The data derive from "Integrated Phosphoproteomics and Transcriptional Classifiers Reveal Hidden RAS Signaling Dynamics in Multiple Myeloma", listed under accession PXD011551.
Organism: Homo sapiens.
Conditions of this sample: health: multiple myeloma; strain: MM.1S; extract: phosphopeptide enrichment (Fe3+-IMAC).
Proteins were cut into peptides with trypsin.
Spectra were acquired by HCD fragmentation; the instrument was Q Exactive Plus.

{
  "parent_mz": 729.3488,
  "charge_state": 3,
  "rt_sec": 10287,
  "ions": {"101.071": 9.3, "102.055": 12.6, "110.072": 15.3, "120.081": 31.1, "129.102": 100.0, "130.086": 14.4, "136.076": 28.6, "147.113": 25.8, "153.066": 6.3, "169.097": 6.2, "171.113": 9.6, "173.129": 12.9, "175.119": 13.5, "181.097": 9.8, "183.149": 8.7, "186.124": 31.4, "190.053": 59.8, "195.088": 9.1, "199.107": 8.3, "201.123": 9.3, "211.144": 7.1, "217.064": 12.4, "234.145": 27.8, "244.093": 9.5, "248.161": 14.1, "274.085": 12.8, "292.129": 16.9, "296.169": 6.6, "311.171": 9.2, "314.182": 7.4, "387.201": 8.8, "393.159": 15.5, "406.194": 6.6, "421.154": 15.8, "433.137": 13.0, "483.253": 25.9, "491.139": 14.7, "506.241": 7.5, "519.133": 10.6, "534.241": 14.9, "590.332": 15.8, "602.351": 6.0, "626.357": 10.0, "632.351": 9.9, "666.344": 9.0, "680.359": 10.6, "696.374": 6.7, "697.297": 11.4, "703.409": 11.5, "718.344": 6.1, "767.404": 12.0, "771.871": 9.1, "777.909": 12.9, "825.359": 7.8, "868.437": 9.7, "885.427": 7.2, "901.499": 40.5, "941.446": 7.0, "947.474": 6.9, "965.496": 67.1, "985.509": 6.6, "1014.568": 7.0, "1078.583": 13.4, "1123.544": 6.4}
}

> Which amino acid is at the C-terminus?
Lysine, K.

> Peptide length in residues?
19 amino acid residues.

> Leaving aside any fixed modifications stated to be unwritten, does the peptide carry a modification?
Yes, record oxidation on M1, phosphorylation on S2 and oxidation on M15.

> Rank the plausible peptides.
* M[Oxidation]S[Phospho]GFIYQGKLPTTGM[Oxidation]TITK (high)

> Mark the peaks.
* 101.071 = immonium Q
* 120.081 = immonium F
* 129.102 = y1-H2O
* 130.086 = y1-NH3
* 136.076 = immonium Y
* 147.113 = y1
* 217.064 = b2-H3PO4
* 248.161 = y2
* 274.085 = b3-H3PO4
* 314.182 = int QGK
* 421.154 = b4-H3PO4
* 483.253 = y9^2
* 491.139 = a4
* 519.133 = b4
* 534.241 = b5-H3PO4
* 602.351 = y6-CH4SO
* 632.351 = y12^2
* 666.344 = y6
* 696.374 = y13^2
* 697.297 = b6-H3PO4
* 767.404 = y7
* 777.909 = y14^2
* 825.359 = b7-H3PO4
* 868.437 = y8
* 901.499 = y9-CH4SO
* 947.474 = y9-H2O
* 965.496 = y9
* 1078.583 = y10
* 1123.544 = b10-H3PO4

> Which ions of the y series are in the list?
y1, y2, y6, y7, y8, y9, y10, y12, y13 and y14.

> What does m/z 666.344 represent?
At m/z 666.344: y6, corresponding to the last 6 residues (GMTITK), charge 1+.